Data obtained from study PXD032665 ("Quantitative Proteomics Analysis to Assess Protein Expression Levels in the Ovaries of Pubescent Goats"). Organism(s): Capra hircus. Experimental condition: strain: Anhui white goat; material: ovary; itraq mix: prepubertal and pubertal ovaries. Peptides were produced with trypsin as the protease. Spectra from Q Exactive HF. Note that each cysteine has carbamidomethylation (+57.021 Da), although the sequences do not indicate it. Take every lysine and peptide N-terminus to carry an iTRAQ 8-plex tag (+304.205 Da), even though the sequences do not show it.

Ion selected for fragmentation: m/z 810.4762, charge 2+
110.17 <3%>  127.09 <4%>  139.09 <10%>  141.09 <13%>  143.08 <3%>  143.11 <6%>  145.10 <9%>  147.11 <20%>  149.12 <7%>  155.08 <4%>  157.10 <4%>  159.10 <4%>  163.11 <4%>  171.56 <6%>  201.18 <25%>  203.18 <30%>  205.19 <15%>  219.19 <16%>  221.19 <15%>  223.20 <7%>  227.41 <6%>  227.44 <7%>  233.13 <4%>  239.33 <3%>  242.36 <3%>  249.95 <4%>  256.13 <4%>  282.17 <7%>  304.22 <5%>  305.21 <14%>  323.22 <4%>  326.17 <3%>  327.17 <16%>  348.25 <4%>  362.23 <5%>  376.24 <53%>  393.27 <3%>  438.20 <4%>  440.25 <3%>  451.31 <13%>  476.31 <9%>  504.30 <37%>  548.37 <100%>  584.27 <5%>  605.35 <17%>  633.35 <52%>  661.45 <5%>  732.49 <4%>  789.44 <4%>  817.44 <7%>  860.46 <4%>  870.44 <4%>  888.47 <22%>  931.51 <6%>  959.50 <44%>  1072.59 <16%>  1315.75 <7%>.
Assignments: 451.31 y1 +K, 548.37 y2 +P, 661.45 y3 +I, 732.49 y4 +A, 376.24 b1 +A, 504.30 b2 +Q, 633.35 b3 +E, 817.44 b5 +PS, 888.47 b6 +A, 959.50 b7 +A, 1072.59 b8 +I, 348.25 a1, 476.31 a2, 605.35 a3, 931.51 a7, 143.08 internal-AA, 256.13 internal-PSA, 327.17 internal-PSAA, 305.21 cleaved tag
Proposed sequence: AQEPSAAIPK
Match probability: 99%
Molecular formula: C58[13C]14H122N18[15N]2O21
Monoisotopic mass: 1618.9504 Da
Precursor mass error: -7.7 ppm
Explained intensity: 60%
Bond coverage: 8 of 9
Organism: Capra hircus
Observed mass: 1618.938 Da
Residues the ladder does not order: P4-S5